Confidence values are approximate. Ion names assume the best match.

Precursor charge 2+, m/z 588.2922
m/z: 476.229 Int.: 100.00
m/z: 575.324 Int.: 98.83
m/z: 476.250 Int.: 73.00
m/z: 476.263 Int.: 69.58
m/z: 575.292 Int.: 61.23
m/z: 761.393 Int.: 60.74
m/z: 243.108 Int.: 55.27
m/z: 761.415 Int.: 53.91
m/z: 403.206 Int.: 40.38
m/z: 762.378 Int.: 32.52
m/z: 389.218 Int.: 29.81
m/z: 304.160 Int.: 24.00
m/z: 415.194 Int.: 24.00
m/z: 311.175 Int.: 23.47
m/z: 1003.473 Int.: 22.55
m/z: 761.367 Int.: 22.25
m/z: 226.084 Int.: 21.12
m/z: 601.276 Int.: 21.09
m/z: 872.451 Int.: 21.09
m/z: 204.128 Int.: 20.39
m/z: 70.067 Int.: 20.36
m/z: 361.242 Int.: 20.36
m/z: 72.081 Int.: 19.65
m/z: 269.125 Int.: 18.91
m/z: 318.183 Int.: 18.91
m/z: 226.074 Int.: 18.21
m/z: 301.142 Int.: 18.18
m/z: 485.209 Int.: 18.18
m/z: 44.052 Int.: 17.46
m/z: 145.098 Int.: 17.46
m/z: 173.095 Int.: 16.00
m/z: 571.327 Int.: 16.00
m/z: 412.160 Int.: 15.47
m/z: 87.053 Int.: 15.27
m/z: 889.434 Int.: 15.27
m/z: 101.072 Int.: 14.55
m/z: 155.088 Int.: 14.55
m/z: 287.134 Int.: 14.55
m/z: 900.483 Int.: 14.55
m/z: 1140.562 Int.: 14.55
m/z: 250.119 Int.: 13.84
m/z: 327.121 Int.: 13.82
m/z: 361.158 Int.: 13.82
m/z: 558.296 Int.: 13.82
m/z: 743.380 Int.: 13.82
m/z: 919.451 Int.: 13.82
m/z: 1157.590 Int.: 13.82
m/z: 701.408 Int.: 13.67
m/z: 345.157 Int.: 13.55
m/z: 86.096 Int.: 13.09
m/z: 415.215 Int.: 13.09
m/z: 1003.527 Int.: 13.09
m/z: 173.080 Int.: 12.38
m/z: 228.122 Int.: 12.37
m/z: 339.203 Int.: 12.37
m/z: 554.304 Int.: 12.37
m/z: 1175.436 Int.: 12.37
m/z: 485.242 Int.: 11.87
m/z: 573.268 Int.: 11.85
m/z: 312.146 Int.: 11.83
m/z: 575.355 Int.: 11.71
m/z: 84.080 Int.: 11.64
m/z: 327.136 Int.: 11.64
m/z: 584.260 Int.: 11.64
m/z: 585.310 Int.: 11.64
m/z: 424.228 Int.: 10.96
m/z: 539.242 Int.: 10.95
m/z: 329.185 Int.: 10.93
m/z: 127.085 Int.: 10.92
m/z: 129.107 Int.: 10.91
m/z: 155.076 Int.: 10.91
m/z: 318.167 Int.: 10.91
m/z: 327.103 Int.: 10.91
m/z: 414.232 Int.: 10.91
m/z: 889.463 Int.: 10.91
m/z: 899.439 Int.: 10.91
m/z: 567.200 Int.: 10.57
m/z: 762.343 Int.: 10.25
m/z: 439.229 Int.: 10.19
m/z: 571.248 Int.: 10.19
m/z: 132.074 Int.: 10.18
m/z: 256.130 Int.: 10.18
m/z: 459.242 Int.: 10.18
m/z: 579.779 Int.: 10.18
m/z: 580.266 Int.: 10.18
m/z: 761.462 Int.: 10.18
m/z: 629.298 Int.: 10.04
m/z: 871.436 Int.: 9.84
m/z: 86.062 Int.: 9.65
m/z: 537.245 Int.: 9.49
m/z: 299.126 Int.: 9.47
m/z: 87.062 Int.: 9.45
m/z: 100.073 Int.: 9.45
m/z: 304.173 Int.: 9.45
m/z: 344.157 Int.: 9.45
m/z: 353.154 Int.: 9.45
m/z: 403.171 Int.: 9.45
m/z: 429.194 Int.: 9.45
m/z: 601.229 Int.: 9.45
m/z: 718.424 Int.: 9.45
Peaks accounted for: y2 204.128, y3 318.183, y4 389.218, y5 476.250, y6 575.324, y7 761.393, y8 889.463, y9 1003.473, b2 173.095, b3 287.134, b4 415.194, b5 601.276, y1-H2O 129.107, y3-NH3 301.142, y6-NH3 558.296, y7-H2O 743.380, y8-H2O 871.436, y8-NH3 872.451, b2-H2O 155.076, b3-H2O 269.125, b5-NH3 584.260, a2 145.098, parent-NH3++ 579.779, internal ANG 243.108, internal TNQ 344.157, internal NQW 429.194, V immonium 72.081, K-NH3 immonium 84.080, Q immonium 101.072
Sequence: ATNQWVSANGK, probability 99%
PTMs: none
Formula: C50H78N16O17
Precursor error: -2.8 ppm
Explained intensity: 36%
Bonds covered: 8 of 10
From protein: N-acetylmuramoyl-L-alanine amidase, family 2 (Lreu_1365, A5VL90)
Residues: 291-301
Taxon: Limosilactobacillus reuteri
Precursor neutral mass: 1174.570 Da

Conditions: Recorded for this sample: organism: Lactobacillus reuteri; strain: ATCC 23272; material: cell pellet; time: 60 h growth; medium: MRS broth, anaerobic. The protease here was trypsin. Acquisition instrument: TripleTOF 5600.